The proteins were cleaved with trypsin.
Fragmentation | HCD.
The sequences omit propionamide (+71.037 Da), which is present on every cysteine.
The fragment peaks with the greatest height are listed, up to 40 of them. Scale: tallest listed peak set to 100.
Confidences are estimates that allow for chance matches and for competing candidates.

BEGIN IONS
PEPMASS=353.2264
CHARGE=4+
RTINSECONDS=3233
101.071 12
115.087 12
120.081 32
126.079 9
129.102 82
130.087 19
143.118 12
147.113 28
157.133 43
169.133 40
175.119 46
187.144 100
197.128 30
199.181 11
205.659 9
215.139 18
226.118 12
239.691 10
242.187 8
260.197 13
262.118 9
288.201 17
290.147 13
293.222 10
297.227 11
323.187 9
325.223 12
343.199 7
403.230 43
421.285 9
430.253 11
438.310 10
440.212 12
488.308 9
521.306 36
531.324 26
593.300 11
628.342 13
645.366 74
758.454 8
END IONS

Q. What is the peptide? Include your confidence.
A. IKPVITINKLDR
Estimated probability: 99%

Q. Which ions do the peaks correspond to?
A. 175.12 is y1, 242.19 is b2, 290.15 is y2, 323.19 is y5++, 325.22 is internal KPV, 403.23 is y3, 421.29 is b4-NH3, 430.25 is y7++, 438.31 is b4, 531.32 is y4, 628.34 is y5-NH3, 645.37 is y5, 758.45 is y6

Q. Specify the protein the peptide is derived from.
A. Tr-type G domain-containing protein (PANT1444_LOCUS1157, A0A7S0E0A0, Phaeocystis antarctica), residues 149 to 160.